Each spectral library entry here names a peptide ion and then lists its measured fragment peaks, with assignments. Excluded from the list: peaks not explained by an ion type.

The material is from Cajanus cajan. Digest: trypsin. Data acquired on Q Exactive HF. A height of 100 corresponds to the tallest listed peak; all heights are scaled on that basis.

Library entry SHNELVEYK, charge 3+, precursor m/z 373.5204
130.0862/64 <y1-NH3>
136.0756/33 <Imm-Y>
147.1128/71 <y1>
197.1033/7 <a2>
201.1230/18 <internal VE-CO>
225.0981/100 <b2>
226.0825/6 <b4-NH3(2+)>
229.1182/20 <internal VE>
244.0929/6 <internal NE>
292.1653/9 <y2-H2O>
310.1758/64 <y2>
321.1300/11 <b3-H2O>
322.1145/10 <b3-NH3>
339.1409/43 <b3>
421.2078/57 <y3-H2O>
439.2187/16 <y3>
440.1875/15 <a4>
450.1725/6 <b4-H2O>
451.1570/6 <b4-NH3>
468.1833/88 <b4>
538.2869/28 <y4>
581.2677/24 <b5>
P(correct): 99%

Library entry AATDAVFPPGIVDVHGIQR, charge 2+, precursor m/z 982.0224
288.1188/11 <internal ATD>
359.1563/7 <b4>
430.1928/10 <b5>
529.2616/10 <b6>
610.3422/7 <y5>
644.3618/34 <y12(2+)>
709.4110/35 <y6>
923.5023/7 <y8>
1093.6077/19 <y10>
1190.6555/24 <y11>
1191.6633/27 <y11 isotope>
1270.6998/9 <y12-NH3>
1287.7163/100 <y12>
1434.7793/23 <y13>
P(correct): 99%

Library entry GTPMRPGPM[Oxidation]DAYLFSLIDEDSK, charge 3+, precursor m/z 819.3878
131.0815/8 <a2>
136.0758/86 <Imm-Y>
147.1128/9 <y1>
228.1344/11 <a3>
234.1448/42 <y2>
349.1715/16 <y3>
385.2011/25 <internal PMR>
478.2144/39 <y4>
514.1960/9 <internal PGPM[Oxidation]D>
543.2684/11 <b5>
593.2421/61 <y5>
706.3257/59 <y6>
906.4400/98 <y8>
1053.5101/100 <y9>
1166.5923/25 <y10>
1311.6577/9 <y11-H2O>
1329.6534/10 <y11>
P(correct): 90%
Also possible: GTPM[Oxidation]RPGPMDAYLFSLIDEDSK (confidence 5%)

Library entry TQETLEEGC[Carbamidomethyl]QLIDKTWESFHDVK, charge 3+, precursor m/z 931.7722
147.1128/21 <y1>
202.1188/9 <a2>
212.1028/18 <b2-H2O>
213.0866/21 <b2-NH3>
230.1134/100 <b2>
231.0971/6 <internal ET>
241.0820/7 <internal EE-H2O>
243.1341/9 <internal LE>
246.1808/26 <y2>
253.0927/11 <internal HD>
259.0919/7 <internal EE>
341.1450/8 <b3-H2O>
342.1292/7 <b3-NH3>
346.1191/8 <internal GC[Carbamidomethyl]Q>
359.1560/34 <b3>
361.2075/11 <y3>
442.1921/20 <b4-H2O>
498.2670/19 <y4>
645.3365/11 <y5>
732.3662/37 <y6>
752.8773/6 <y12(2+)>
861.4094/9 <y7>
973.4600/6 <y16-NH3(2+)>
981.9706/27 <y16(2+)>
1046.4918/27 <y17(2+)>
1102.0103/7 <y18-H2O(2+)>
1111.0132/21 <y18(2+)>
1148.5314/32 <y9>
1167.5525/29 <y19(2+)>
1209.5563/11 <y20-NH3(2+)>
1218.0808/10 <y20(2+)>
1218.5765/28 <y20(2+) isotope>
1276.6300/30 <y10>
1282.5985/23 <y21(2+)>
1391.6561/37 <y11>
1504.7412/33 <y12>
P(correct): 99%

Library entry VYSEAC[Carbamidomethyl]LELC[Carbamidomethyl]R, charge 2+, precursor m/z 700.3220
136.0756/85 <Imm-Y>
175.1191/37 <y1>
235.1444/54 <a2>
263.1414/11 <b2>
448.2356/13 <y3>
690.3610/14 <y5>
850.3899/50 <y6>
921.4294/56 <y7>
1050.4641/14 <y8>
1137.5046/100 <y9>
1300.5720/14 <y10>
P(correct): 99%